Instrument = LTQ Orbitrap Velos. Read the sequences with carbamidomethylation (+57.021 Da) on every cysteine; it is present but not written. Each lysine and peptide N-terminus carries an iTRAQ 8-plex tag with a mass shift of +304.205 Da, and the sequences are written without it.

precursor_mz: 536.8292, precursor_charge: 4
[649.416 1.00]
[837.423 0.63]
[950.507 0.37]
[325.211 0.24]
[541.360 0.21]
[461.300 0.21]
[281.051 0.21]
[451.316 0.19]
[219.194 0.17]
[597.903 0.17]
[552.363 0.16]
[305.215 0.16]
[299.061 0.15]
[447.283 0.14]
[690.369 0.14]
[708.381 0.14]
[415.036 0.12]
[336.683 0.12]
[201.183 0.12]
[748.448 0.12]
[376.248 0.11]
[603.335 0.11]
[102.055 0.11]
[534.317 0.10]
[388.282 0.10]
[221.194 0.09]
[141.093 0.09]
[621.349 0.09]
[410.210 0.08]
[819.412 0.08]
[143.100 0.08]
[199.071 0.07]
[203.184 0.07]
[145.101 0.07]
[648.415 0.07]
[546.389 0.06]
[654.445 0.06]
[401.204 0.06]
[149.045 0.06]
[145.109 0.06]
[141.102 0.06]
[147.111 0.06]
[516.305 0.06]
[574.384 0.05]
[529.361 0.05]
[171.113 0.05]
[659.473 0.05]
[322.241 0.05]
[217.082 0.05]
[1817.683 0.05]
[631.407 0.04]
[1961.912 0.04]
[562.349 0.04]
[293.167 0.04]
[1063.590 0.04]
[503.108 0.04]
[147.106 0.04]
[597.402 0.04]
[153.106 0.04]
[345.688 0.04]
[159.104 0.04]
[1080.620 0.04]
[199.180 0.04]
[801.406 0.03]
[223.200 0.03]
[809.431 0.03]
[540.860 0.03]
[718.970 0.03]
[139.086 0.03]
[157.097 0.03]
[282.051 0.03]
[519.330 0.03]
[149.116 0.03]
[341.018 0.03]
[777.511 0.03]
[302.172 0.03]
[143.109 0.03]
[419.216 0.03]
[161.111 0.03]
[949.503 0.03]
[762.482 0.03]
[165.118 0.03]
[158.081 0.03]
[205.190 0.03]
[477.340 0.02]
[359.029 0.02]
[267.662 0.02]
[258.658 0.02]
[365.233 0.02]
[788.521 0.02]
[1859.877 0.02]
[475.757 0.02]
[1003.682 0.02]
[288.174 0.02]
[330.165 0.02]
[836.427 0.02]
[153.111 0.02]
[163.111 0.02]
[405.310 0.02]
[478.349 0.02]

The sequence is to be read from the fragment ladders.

The precursor sits at m/z 536.8292 with charge 4+, so the neutral mass is 2143.288 Da.

The y series is read from the C-terminus and starts from water plus a proton (19.018):
y1 451.316: +432.298 = K(+304.21)
y2 552.363: +101.047 = T
y3 649.416: +97.053 = P
Between the last y ion and the whole peptide (MH+): 1494.88 = residues not identified by this step

With a proton (1.007) as the starting point, the b ladder from the N-terminus reads:
b1 376.248: +375.241 = A with the terminal +304.21
b2 447.283: +71.035 = A
b3 534.317: +87.034 = S
b4 621.349: +87.032 = S
b5 708.381: +87.032 = S
b6 837.423: +129.042 = E
b7 950.507: +113.084 = L/I
b8 1063.590: +113.083 = L/I

Between the cleavages of b 1063.590 and y 649.416, by the precursor mass: 432.30 = K(+304.21)

AASSSELLKPTK, calculated mass 2143.298 Da, is the peptide that was matched. The mass differences alone cannot distinguish L from I.

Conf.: 0.99
Fragment ions: 102.055 -> E immonium | 199.071 -> int(SE-H2O) | 217.082 -> int(SE) | 305.215 -> tag ion | 325.211 -> y_3^2 | 330.165 -> int(SEL) | 376.248 -> b_1 | 447.283 -> b_2 | 451.316 -> y_1 | 516.305 -> b_3-H2O | 534.317 -> b_3 | 541.360 -> y_4^2 | 546.389 -> int(LK) | 552.363 -> y_2 | 597.903 -> y_5^2 | 603.335 -> b_4-H2O | 621.349 -> b_4 | 631.407 -> y_3-H2O | 649.416 -> y_3 | 654.445 -> y_6^2 | 659.473 -> int(LLK) | 690.369 -> b_5-H2O | 708.381 -> b_5 | 718.970 -> y_7^2 | 748.448 -> b_9^2 | 762.482 -> y_8^2 | 788.521 -> int(ELLK) | 809.431 -> a_6 | 819.412 -> b_6-H2O | 837.423 -> b_6 | 950.507 -> b_7 | 1063.590 -> b_8